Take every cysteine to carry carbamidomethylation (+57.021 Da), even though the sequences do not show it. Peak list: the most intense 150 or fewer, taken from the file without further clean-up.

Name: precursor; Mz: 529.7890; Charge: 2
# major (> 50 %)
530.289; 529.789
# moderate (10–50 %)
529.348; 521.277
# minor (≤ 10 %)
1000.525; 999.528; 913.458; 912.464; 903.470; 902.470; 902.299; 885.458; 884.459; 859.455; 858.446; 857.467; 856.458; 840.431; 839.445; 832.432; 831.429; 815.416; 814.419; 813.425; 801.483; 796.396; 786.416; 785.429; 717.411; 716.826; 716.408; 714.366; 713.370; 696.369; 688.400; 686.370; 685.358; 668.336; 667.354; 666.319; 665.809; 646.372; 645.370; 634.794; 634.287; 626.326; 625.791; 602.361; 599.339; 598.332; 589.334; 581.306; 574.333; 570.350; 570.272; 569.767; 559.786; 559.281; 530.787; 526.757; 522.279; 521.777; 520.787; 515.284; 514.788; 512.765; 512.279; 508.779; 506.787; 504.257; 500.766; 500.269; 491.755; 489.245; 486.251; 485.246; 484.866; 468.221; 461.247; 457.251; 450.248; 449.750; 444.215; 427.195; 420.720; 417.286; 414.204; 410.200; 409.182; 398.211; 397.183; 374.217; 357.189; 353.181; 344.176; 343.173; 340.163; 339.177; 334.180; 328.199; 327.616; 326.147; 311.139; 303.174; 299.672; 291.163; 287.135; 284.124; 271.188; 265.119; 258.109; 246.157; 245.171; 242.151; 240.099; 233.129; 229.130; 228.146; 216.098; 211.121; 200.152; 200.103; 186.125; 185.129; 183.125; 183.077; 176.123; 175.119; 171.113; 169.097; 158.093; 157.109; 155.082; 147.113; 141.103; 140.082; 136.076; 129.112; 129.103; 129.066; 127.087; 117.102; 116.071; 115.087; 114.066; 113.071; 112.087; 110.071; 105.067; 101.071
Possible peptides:
* RADAALSQAR (99%)
Mods: none | Chemical formula: C42H75N17O15 | Theoretical neutral mass: 1057.5629 Da | Precursor mass error: +0.6 ppm | Share of listed intensity explained: 84% | Backbone bonds with an ion: 9 of 9 | From protein: DUF541 domain-containing protein (C7S16_2573, A0AAW9CZE8) | Residues: 81-90 | Taxon: Burkholderia thailandensis
Fragment annotation: 101.07 (imm. Q), 112.09 (imm. R-NH3), 129.11 (a1), 157.11 (y1-H2O), 158.09 (y1-NH3), 175.12 (y1), 176.12 (y1 isotope), 185.13 (int. AL), 200.10 (int. QA), 200.15 (a2), 211.12 (b2-NH3), 216.10 (int. SQ), 228.15 (b2), 229.13 (y2-NH3), 246.16 (y2), 258.11 (int. ADA), 287.14 (int. SQA), 299.67 (b6++), 326.15 (b3-NH3), 334.18 (b7-H2O++), 343.17 (b3), 344.18 (b3 isotope), 357.19 (y3-NH3), 374.22 (y3), 397.18 (b4-NH3), 398.21 (b8-H2O++), 414.20 (b4), 444.22 (y4-NH3), 457.25 (a5), 461.25 (y4), 468.22 (b5-NH3), 485.25 (b5), 486.25 (b5 isotope), 520.79 (precursor-H2O++), 521.28 (precursor-NH3++), 521.78 (precursor-NH3++ isotope), 522.28 (precursor-NH3++ 2nd isotope), 529.79 (precursor++), 530.29 (precursor++ isotope), 530.79 (precursor++ 2nd isotope), 574.33 (y5), 581.31 (b6-NH3), 598.33 (b6), 599.34 (b6 isotope), 645.37 (y6), 646.37 (y6 isotope), 667.35 (b7-H2O), 668.34 (b7-NH3), 685.36 (b7), 716.41 (y7), 717.41 (y7 isotope), 785.43 (a8), 796.40 (b8-NH3), 813.43 (b8), 831.43 (y8), 832.43 (y8 isotope), 884.46 (b9), 885.46 (b9 isotope), 902.47 (y9), 903.47 (y9 isotope)

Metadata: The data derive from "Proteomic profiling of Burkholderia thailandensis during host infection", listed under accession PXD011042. Species in the dataset: Homo sapiens and Burkholderia thailandensis. Sample details: extract: total lysate (input); fraction: gel band 9. The digestion used trypsin. The mass spectrometer used for acquisition was Q Exactive.